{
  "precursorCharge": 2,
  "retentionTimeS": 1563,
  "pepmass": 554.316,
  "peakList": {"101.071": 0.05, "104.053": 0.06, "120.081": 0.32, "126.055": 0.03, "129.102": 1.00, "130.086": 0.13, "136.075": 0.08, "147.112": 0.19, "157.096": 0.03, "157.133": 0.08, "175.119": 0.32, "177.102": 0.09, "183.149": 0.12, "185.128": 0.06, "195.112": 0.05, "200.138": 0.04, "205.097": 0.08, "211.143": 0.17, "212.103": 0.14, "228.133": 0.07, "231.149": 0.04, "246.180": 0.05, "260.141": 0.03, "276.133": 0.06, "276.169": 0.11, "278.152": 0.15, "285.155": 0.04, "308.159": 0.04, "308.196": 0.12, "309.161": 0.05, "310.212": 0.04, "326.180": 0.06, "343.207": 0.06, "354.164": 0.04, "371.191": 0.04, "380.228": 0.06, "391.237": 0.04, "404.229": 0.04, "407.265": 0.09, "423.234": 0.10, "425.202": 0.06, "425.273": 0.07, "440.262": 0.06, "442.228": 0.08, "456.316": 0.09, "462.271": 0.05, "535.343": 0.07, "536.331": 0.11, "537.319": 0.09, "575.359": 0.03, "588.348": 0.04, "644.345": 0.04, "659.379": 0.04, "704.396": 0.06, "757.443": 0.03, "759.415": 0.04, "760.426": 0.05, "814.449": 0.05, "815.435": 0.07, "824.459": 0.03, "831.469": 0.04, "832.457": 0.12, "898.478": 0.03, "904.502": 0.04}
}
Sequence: FKQEIAIMK
ID confidence: almost certain, 99%
Mods: none; Formula: C51H86N12O13S; Calculated mass: 1106.6158 Da; Share of listed intensity explained: 45%; Bond coverage: 7 of 8
Peak annotations:
- y1-H2O, 129.102
- F immonium, 120.081
- y1, 147.112
- y2, 278.152
- y1-NH3, 130.086
- y7, 832.457
- b2, 276.169
- int(QEIA), 442.228
- y7-NH3, 815.435
- y6, 704.396
- M immonium, 104.053
- y7-H2O, 814.449
- y4, 462.271
- Q immonium, 101.071
- y3, 391.237
- int(QEI), 371.191
- b3, 404.229
- y5, 575.359
- y2-H2O, 260.141

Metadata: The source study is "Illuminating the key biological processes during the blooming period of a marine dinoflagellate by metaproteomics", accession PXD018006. The sample derives from Prorocentrum donghaiense. The sample was digested using trypsin. For these measurements the instrument was Q Exactive HF and fragmentation was done by HCD.